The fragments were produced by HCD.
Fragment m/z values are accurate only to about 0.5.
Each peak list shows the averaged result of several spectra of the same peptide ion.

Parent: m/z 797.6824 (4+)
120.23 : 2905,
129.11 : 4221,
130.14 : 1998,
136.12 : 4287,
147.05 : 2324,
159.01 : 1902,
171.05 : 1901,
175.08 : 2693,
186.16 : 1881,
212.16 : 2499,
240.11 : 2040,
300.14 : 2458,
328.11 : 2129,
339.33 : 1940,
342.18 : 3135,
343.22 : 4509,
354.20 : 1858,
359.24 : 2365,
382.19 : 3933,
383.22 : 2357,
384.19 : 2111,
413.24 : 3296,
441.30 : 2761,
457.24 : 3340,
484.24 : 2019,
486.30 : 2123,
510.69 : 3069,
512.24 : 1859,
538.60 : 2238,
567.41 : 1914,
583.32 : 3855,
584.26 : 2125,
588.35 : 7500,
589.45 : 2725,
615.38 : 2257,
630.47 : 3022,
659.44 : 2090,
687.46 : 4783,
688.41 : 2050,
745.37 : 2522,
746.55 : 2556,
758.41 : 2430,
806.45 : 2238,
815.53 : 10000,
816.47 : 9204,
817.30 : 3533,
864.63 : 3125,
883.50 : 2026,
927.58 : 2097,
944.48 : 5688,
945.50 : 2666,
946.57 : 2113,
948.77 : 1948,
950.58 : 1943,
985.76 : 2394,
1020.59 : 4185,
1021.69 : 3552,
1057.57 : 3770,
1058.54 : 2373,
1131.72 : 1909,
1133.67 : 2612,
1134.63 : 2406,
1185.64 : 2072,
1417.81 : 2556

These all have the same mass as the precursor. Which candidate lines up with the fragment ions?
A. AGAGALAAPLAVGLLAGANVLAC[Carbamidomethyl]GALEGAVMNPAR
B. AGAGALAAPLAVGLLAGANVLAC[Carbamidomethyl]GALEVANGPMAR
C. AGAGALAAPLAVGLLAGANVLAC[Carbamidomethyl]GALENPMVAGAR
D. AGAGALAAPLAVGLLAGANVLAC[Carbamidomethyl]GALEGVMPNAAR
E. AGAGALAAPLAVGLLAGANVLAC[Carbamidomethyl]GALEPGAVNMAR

(A)

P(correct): 99%
Peak annotations: 129.11 b2; 175.08 y1; 300.14 a5; 328.11 b5; 343.22 y3; 413.24 a6; 441.30 b6; 457.24 y4; 512.24 b7; 567.41 b14 2+; 583.32 b8; 588.35 y5; 589.45 y5 isotope; 659.44 b16 2+; 687.46 y6; 688.41 y6 isotope; 758.41 y7; 815.53 y8; 864.63 b11; 944.48 y9; 945.50 y9 isotope; 1020.59 b13; 1057.57 y10; 1058.54 y10 isotope; 1133.67 b14; 1185.64 y12